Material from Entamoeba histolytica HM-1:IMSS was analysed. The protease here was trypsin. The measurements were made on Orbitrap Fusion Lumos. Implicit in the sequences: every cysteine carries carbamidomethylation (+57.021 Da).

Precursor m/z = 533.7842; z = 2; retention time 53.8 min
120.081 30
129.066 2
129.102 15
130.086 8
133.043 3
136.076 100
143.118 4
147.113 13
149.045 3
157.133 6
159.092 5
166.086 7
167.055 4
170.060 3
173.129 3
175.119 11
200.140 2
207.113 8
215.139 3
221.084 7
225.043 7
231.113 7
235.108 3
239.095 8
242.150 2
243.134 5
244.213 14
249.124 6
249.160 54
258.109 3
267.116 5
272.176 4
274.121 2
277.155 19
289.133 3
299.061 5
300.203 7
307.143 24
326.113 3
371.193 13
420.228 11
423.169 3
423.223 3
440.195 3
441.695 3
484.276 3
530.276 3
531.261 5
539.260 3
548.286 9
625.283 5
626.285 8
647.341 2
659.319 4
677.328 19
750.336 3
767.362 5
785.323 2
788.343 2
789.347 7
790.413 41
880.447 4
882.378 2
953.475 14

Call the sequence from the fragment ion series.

With a charge of 2+, the precursor at m/z 533.7842 amounts to 1065.554 Da as a neutral molecule.

The y-ion series, read from the C-terminus, with a start of 19.018 (water plus a proton):
y1 147.113: +128.095 = K
y2 307.143: +160.030 = C(+57.02)
y3 420.228: +113.085 = L/I
y4 548.286: +128.058 = Q
y5 677.328: +129.042 = E
y6 790.413: +113.085 = L/I
y7 953.475: +163.062 = Y
How far from the last y ion to MH+? 113.09 = L/I

b ions read from the N-terminal end; the starting point is a proton (1.007):
b2 277.155: +276.148 = tentatively L/I + Y, order unknown
b? 647.341: +370.186 = a gap of unknown composition
From the final b ion to the whole peptide (MH+ minus water): 401.21 = a gap of unknown composition

Assigned peptide LYLEQICK, theoretical mass 1065.553 Da. Telling L from I takes more than these masses.

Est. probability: 0.99
Identified fragments: {"y1-18": 129.102, "y1-17": 130.086, "imm C(cam)": 133.043, "imm Y": 136.076, "y1": 147.113, "int LE-28": 215.139, "int QI": 242.150, "int LE": 243.134, "a2": 249.160, "int EQ": 258.109, "int IC": 274.121, "b2": 277.155, "y2-18": 289.133, "y2": 307.143, "int LEQ": 371.193, "y3": 420.228, "int LEQI": 484.276, "y4-18": 530.276, "y4-17": 531.261, "y4": 548.286, "b5": 647.341, "y5-18": 659.319, "y5": 677.328, "y6": 790.413, "y7": 953.475}